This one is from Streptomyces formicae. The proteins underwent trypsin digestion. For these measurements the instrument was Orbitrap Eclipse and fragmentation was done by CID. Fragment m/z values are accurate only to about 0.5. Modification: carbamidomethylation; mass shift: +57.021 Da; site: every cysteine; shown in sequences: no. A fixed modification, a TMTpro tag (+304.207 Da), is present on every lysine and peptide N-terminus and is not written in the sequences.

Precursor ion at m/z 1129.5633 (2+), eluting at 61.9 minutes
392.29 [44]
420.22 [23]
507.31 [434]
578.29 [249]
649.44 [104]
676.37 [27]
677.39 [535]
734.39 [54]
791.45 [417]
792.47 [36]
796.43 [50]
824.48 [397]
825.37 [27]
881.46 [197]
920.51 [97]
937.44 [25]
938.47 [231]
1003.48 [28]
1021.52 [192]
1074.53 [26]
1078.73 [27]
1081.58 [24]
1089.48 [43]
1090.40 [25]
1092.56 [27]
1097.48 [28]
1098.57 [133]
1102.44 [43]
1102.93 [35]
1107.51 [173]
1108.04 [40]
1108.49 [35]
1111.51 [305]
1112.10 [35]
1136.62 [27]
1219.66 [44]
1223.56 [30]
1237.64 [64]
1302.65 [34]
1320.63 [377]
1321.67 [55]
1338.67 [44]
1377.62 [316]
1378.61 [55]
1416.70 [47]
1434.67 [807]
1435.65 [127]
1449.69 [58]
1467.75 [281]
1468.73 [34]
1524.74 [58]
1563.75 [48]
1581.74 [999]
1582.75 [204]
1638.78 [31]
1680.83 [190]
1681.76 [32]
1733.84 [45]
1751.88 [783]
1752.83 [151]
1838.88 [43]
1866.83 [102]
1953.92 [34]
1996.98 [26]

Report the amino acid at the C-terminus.
R, that is, arginine.

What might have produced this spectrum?
SDAVFGGPTTTEGGGLSGTSR
Match confidence: almost certain

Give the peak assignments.
* 392.29 = b1
* 420.22 = y4
* 507.31 = b2 or y5
* 578.29 = b3
* 649.44 = a4
* 677.39 = y7 or b4
* 734.39 = y8
* 791.45 = y9
* 792.47 = y9 13C
* 796.43 = a5
* 824.48 = b5
* 825.37 = b5 13C
* 881.46 = b6
* 920.51 = b7-H2O or y10
* 938.47 = b7
* 1003.48 = y11-H2O
* 1021.52 = y11
* 1136.62 = b9
* 1219.66 = b10-H2O
* 1223.56 = y13
* 1237.64 = b10
* 1302.65 = y14-H2O
* 1320.63 = y14
* 1338.67 = b11
* 1377.62 = y15
* 1378.61 = y15 13C
* 1416.70 = y16-H2O
* 1434.67 = y16
* 1435.65 = y16 13C
* 1449.69 = b12-H2O
* 1467.75 = b12
* 1468.73 = b12 13C
* 1524.74 = b13
* 1581.74 = y17
* 1582.75 = y17 13C
* 1638.78 = b15
* 1680.83 = y18
* 1681.76 = y18 13C
* 1751.88 = y19
* 1752.83 = y19 13C
* 1838.88 = b17
* 1866.83 = y20
* 1996.98 = b19

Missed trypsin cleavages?
None.

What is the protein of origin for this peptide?
Secreted protein (KY5_0109c, A0A291Q0V4), residues 204 to 224.

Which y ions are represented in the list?
y4, y8, y9, y11, y13, y14, y15, y16, y17, y18, y19 and y20.